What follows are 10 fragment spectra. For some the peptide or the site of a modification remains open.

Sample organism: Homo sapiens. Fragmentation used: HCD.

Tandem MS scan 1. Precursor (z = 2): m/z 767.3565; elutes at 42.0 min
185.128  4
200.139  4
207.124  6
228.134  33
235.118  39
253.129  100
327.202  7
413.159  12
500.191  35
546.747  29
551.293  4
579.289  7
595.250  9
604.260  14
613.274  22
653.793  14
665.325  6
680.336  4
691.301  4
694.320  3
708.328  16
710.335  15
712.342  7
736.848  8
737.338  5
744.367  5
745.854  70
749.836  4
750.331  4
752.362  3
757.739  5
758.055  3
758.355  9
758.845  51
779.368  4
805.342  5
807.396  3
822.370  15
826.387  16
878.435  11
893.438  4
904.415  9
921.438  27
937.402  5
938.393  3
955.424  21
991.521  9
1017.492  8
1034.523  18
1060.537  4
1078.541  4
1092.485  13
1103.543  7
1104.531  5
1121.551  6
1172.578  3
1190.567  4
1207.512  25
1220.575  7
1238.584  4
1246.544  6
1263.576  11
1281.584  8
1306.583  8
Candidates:
#1 (carb)-ALVDHENVISC(cam)PH | confident, 99%
Interpreted peaks: a2 at 200.139, b2 at 228.134, y2-H2O at 235.118, y2 at 253.129, b3 at 327.202, y3 at 413.159, y4 at 500.191, y9++ at 546.747, a5 at 551.293, b5 at 579.289, y10-H2O++ at 595.250, y10++ at 604.260, y5 at 613.274, y11++ at 653.793, a6 at 680.336, b6 at 708.328, y12++ at 710.335, y6 at 712.342, parent-H2O++ at 758.355, parent-NH3++ at 758.845, b7-NH3 at 805.342, b7 at 822.370, y7 at 826.387, b8-NH3 at 904.415, b8 at 921.438, y8-NH3 at 938.393, y8 at 955.424, b9-NH3 at 1017.492, b9 at 1034.523, y9 at 1092.485, b10-H2O at 1103.543, b10-NH3 at 1104.531, b10 at 1121.551, y10 at 1207.512, b11-H2O at 1263.576, b11 at 1281.584, y11 at 1306.583

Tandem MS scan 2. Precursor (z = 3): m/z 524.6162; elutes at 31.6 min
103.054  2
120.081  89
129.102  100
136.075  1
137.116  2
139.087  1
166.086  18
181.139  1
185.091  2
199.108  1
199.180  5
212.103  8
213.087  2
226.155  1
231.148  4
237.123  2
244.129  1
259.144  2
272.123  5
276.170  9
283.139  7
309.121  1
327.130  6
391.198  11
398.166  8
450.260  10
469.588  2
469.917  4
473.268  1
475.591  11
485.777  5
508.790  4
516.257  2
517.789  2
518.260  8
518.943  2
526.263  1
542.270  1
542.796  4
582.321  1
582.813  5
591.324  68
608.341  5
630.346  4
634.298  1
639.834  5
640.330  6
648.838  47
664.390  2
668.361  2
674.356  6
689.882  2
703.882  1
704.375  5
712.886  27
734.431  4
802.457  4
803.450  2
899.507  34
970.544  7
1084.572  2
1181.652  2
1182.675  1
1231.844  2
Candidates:
#1 FKDPNAPKRPPSAF | confident, 99%
Interpreted peaks: immonium F at 120.081, y1 at 166.086, PS internal at 185.091, PN internal at 212.103, DP internal at 213.087, PK internal at 226.155, y2 at 237.123, KD internal at 244.129, b2-NH3 at 259.144, b2 at 276.170, PNA internal at 283.139, DPN internal at 327.130, b3 at 391.198, DPNA internal at 398.166, y8++ at 450.260, y13+++ at 475.591, y9++ at 485.777, y5 at 518.260, parent-NH3+++ at 518.943, y10++ at 542.796, y11-H2O++ at 582.321, y11-NH3++ at 582.813, y11++ at 591.324, y12-H2O++ at 639.834, y12-NH3++ at 640.330, y12++ at 648.838, PNAPKR internal at 664.390, b12++ at 668.361, y6 at 674.356, b13++ at 703.882, y13-NH3++ at 704.375, y13++ at 712.886, y7 at 802.457, y8 at 899.507, y9 at 970.544, y11 at 1181.652

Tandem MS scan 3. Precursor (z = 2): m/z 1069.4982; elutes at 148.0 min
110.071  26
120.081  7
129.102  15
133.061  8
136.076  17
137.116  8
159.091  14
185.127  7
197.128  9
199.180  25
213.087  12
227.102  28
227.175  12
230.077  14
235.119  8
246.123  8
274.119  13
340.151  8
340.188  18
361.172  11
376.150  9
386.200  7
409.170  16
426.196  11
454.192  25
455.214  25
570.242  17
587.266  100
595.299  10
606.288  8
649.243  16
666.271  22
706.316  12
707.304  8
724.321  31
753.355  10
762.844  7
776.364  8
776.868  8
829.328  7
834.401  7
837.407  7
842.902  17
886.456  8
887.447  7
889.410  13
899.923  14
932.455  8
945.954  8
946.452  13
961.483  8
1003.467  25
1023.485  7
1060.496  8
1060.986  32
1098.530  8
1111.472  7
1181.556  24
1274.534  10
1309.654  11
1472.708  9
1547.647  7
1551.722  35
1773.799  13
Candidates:
#1 (pyro)-QIDNPDYKGTWIHPEIDN | confident, 99%
Interpreted peaks: immonium H at 110.071, y1 at 133.061, immonium Y at 136.076, immonium W at 159.091, a2 at 197.128, PD internal at 213.087, PE internal at 227.102, y2-H2O at 230.077, HP internal at 235.119, b3 at 340.151, PEI internal at 340.188, y3 at 361.172, PDY internal at 376.150, a4 at 426.196, b4 at 454.192, PEID internal at 455.214, y5-NH3 at 570.242, y5 at 587.266, b6-NH3 at 649.243, b6 at 666.271, y6-H2O at 706.316, y6-NH3 at 707.304, y6 at 724.321, b13++ at 776.364, b13++ isotope at 776.868, b7 at 829.328, y7 at 837.407, y14++ at 842.902, b15++ at 889.410, y15++ at 899.923, b16++ at 945.954, b16++ isotope at 946.452, b17++ at 1003.467, y8 at 1023.485, parent-H2O++ at 1060.496, parent-NH3++ at 1060.986, y10 at 1181.556, y11 at 1309.654, y12 at 1472.708, b13 at 1551.722

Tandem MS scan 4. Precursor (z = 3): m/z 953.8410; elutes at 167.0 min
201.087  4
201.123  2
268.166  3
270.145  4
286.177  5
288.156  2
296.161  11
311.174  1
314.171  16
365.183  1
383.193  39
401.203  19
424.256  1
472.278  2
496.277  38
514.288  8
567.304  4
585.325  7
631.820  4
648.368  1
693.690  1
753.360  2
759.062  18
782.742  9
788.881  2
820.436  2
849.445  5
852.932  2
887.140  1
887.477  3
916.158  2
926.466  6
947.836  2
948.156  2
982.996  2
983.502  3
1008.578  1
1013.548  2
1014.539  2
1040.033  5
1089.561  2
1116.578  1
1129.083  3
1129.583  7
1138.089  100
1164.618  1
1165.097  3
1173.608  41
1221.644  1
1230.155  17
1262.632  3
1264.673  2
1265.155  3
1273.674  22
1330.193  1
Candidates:
#1 (ac)-ASLSLAPVNIFKAGADEERAETARLTS | confident, 99%
Interpreted peaks: b2 at 201.087, SL internal at 201.123, APV internal at 268.166, SLS-H2O internal at 270.145, a3 at 286.177, SLS internal at 288.156, b3-H2O at 296.161, PVN internal at 311.174, b3 at 314.171, b4-H2O at 383.193, b4 at 401.203, PVNI internal at 424.256, b5-H2O at 496.277, b5 at 514.288, y10++ at 567.304, b6 at 585.325, y11++ at 631.820, y6 at 648.368, y14++ at 753.360, y15++ at 788.881, y24+++ at 849.445, y16++ at 852.932, y25+++ at 887.140, y25+++ isotope at 887.477, y26+++ at 916.158, y17++ at 926.466, parent-H2O+++ at 947.836, parent-NH3+++ at 948.156, y18++ at 982.996, y18++ isotope at 983.502, b10 at 1008.578, y19++ at 1040.033, y20++ at 1089.561, y10-NH3 at 1116.578, y21-H2O++ at 1129.083, y21-NH3++ at 1129.583, y21++ at 1138.089, y22-NH3++ at 1165.097, y22++ at 1173.608, y23-NH3++ at 1221.644, y23++ at 1230.155, y11 at 1262.632, y24-H2O++ at 1264.673, y24-NH3++ at 1265.155, y24++ at 1273.674, y25++ at 1330.193

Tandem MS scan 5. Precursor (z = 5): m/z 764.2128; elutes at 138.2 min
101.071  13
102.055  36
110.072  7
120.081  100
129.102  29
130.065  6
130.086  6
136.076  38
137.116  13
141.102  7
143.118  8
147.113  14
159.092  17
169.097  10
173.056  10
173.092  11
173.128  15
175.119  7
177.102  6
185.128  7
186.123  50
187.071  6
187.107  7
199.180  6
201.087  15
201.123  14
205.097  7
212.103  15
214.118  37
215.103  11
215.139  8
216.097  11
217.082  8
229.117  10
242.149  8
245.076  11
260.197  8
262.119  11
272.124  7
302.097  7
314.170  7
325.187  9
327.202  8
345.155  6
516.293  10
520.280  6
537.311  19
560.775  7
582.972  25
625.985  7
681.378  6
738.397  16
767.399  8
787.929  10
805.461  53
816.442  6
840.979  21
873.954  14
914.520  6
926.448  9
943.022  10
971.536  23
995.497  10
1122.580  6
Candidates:
#1 KGVIKAKYGKDATNVGDEGGFAPNILENNEALELLK picked at isotope +1 | unlikely, 30%
#2 KGVIKAKYGKDATN(deam)VGDEGGFAPNILENNEALELLK | unlikely, 10%
#3 KGVIKAKYGKDATNVGDEGGFAPN(deam)ILENNEALELLK | unlikely, 5%
#4 KGVIKAKYGKDATNVGDEGGFAPNILENN(deam)EALELLK | unlikely, 5%
Interpreted peaks, assuming the first: immonium E at 102.055, immonium F at 120.081, y1-H2O at 129.102, y1-NH3 at 130.086, immonium Y at 136.076, y1 at 147.113, b2-NH3 at 169.097, b2 at 186.123, y2 at 260.197, GGF internal at 262.119, VGD internal at 272.124, GDE internal at 302.097, EAL internal at 314.170, PNI internal at 325.187

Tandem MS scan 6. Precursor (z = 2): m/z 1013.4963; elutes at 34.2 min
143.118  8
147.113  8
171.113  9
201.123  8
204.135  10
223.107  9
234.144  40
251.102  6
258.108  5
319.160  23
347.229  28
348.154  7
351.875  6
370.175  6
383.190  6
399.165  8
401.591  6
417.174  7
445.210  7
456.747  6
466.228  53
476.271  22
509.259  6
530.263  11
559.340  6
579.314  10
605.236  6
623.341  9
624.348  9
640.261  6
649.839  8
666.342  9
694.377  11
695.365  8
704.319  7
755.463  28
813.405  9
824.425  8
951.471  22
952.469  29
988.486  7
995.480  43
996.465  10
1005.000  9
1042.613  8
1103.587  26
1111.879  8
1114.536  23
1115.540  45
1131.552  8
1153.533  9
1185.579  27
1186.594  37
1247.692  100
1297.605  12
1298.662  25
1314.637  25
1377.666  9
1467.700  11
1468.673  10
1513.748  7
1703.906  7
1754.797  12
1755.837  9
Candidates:
#1 (ac)-IVDQSQQAYQEAFEISK | confident, 99%
Interpreted peaks: y1 at 147.113, y2 at 234.144, y3 at 347.229, EAF internal at 348.154, y4 at 476.271, y5 at 623.341, y6 at 694.377, y8 at 951.471, y9 at 1114.536, y10 at 1185.579, y15-NH3 at 1754.797

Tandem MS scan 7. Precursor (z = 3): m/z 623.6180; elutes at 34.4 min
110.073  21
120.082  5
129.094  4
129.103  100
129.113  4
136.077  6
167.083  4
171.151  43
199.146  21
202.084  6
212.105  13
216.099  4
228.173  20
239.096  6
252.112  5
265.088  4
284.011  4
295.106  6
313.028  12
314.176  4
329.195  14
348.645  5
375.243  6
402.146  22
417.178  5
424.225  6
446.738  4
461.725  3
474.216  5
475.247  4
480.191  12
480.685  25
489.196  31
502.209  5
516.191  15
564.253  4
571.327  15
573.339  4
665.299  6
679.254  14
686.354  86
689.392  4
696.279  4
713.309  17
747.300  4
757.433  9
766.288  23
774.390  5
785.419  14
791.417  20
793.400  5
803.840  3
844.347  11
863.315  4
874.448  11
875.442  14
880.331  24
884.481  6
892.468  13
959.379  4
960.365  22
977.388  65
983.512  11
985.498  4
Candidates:
#1 VKFTNSNTPNSYNHMD | confident, 98%
Interpreted peaks: immonium H at 110.073, immonium F at 120.082, immonium Y at 136.077, NS internal at 202.084, PN internal at 212.105, TN internal at 216.099, b2 at 228.173, NH internal at 252.112, y2 at 265.088, b3 at 375.243, y3 at 402.146, TNSN internal at 417.178, b8++ at 446.738, y8-H2O++ at 480.191, y8-NH3++ at 480.685, y8++ at 489.196, SYNH internal at 502.209, y4 at 516.191, y5 at 679.254, PNSYNH internal at 713.309, y6 at 766.288, b7-NH3 at 774.390, b7 at 791.417, y7-NH3 at 863.315, b8-H2O at 874.448, b8-NH3 at 875.442, y7 at 880.331, b8 at 892.468, y8-H2O at 959.379, y8-NH3 at 960.365, y8 at 977.388

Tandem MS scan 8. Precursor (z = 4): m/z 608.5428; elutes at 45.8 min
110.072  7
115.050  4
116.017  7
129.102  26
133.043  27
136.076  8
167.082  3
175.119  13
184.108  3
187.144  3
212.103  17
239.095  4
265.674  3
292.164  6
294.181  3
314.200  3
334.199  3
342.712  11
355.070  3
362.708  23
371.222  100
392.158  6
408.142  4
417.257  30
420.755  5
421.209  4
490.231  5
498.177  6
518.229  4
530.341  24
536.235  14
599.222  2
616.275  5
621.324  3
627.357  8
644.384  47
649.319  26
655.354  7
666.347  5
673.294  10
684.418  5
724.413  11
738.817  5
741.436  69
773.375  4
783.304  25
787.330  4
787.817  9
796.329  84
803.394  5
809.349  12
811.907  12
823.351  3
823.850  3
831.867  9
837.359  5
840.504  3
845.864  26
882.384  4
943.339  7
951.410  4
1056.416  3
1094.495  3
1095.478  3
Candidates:
#1 KYEDIC(cam)PSTHNMDVPNIKRN | confident, 99%
Interpreted peaks: immonium H at 110.072, y1-H2O at 115.050, immonium C(cam) at 133.043, immonium Y at 136.076, PN-CO internal at 184.108, PN internal at 212.103, y4++ at 265.674, b2 at 292.164, y6-NH3++ at 362.708, y6++ at 371.222, YED internal at 408.142, y3 at 417.257, y7++ at 420.755, b3 at 421.209, HNMD internal at 498.177, b4-H2O at 518.229, y4 at 530.341, b4 at 536.235, b10++ at 616.275, a5 at 621.324, y5-NH3 at 627.357, y5 at 644.384, b5 at 649.319, b11++ at 673.294, y6-NH3 at 724.413, b12++ at 738.817, y6 at 741.436, b13-H2O++ at 787.330, b13-NH3++ at 787.817, b13++ at 796.329, y14-NH3++ at 803.394, b6 at 809.349, y14++ at 811.907, y7 at 840.504, b14++ at 845.864, b16++ at 951.410

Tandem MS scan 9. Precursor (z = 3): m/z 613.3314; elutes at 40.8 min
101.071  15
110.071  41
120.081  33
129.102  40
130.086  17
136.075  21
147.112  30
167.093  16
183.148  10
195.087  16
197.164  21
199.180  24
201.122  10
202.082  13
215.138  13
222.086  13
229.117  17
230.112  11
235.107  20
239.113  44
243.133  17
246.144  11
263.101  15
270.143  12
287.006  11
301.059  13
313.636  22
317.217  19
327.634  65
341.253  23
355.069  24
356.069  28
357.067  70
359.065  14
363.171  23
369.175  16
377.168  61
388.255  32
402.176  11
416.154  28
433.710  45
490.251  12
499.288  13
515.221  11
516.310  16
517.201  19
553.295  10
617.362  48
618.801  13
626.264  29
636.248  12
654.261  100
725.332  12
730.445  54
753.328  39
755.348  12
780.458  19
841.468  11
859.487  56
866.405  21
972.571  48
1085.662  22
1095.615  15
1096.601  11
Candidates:
#1 THYDHVLIELTQAGLK | confident, 99%
Interpreted peaks: immonium Q at 101.071, immonium H at 110.071, y1-H2O at 129.102, y1-NH3 at 130.086, immonium Y at 136.075, y1 at 147.112, LT internal at 215.138, TQ internal at 230.112, b2 at 239.113, IE internal at 243.133, y3 at 317.217, b5++ at 327.634, b6++ at 377.168, y4 at 388.255, b3 at 402.176, HYD internal at 416.154, b7++ at 433.710, b8++ at 490.251, y5-NH3 at 499.288, YDHV internal at 515.221, y5 at 516.310, b4 at 517.201, y6 at 617.362, a5 at 626.264, b5-H2O at 636.248, b5 at 654.261, a6 at 725.332, y7 at 730.445, b6 at 753.328, y8-H2O at 841.468, y8 at 859.487, b7 at 866.405, y9 at 972.571, y10 at 1085.662

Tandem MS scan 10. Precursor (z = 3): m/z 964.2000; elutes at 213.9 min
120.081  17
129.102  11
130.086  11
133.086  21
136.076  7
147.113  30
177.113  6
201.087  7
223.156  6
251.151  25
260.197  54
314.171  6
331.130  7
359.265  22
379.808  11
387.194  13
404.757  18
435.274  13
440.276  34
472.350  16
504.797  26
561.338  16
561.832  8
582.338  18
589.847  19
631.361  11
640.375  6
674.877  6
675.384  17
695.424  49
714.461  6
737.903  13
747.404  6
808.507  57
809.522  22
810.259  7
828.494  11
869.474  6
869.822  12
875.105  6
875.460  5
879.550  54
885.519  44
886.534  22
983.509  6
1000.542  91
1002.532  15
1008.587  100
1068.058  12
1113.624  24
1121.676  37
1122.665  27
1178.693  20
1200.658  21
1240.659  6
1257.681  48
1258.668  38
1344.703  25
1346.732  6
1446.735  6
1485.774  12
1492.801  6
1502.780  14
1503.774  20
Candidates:
#1 (ac)-PKHLLAFLLAELGTSGSIDGNNQLVIK | confident, 98%
Interpreted peaks: immonium F at 120.081, y1-H2O at 129.102, y1-NH3 at 130.086, y1 at 147.113, y2 at 260.197, LAE internal at 314.171, y3 at 359.265, HLLA internal at 435.274, y4 at 472.350, y7 at 828.494, y8 at 885.519, y9-NH3 at 983.509, y9 at 1000.542, y10 at 1113.624, y11 at 1200.658, y12-NH3 at 1240.659, y12 at 1257.681, y13 at 1344.703, y15 at 1502.780, y15 isotope at 1503.774